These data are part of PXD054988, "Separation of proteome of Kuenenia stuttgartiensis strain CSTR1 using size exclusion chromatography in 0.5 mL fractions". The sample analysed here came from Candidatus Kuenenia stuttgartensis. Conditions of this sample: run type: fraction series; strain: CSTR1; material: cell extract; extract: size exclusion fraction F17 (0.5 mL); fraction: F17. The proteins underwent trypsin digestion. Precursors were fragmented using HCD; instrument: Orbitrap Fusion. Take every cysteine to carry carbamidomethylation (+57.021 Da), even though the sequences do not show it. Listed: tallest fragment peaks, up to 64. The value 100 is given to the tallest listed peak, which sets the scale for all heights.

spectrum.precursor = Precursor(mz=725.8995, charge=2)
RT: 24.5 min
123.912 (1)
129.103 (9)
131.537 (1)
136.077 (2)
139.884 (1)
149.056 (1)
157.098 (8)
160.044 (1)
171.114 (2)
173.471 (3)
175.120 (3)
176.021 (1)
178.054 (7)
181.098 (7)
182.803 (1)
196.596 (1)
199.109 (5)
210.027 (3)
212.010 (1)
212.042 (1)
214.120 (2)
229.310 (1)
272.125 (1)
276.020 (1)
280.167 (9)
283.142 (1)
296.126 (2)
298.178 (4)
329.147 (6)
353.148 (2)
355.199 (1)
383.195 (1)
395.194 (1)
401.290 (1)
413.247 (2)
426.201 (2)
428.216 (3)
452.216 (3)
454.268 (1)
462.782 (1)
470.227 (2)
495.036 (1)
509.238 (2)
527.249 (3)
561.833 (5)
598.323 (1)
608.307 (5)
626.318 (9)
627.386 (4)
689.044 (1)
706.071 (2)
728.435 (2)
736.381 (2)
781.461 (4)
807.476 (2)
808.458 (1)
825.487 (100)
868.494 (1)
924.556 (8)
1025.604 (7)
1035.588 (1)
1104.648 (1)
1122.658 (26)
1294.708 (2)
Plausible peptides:
1. GVGDPTVPTPEIIR	99%
Modifications: none
Molecular formula: C64H107N17O21
Monoisotopic mass: 1449.7827 Da
Explained intensity: 81%
From protein: LL-diaminopimelate aminotransferase (dapC, Q1Q3U7)
Protein positions: 38-51
Cleavage: one end was not made by the enzyme
Stretches of unproven order: G1-V2, P10-E11
Interpreted peaks: 129.10: a2 | 157.10: b2 | 171.11: internal-PT-CO | 175.12: y1 | 181.10: internal-PT-H2O | 199.11: internal-PT | 214.12: b3 | 272.13: internal-VGD | 280.17: internal-PTV-H2O | 298.18: internal-PTV | 329.15: b4 | 401.29: y3 | 413.25: y7²⁺ | 426.20: b5 | 454.27: y8-NH3²⁺ | 462.78: y8²⁺ | 509.24: b6-H2O | 527.25: b6 | 561.83: y10²⁺ | 598.32: a7 | 608.31: b7-H2O | 626.32: b7 | 627.39: y5 | 728.44: y6 | 807.48: y7-H2O | 808.46: y7-NH3 | 825.49: y7 | 924.56: y8 | 1025.60: y9 | 1104.65: y10-H2O | 1122.66: y10 | 1294.71: y12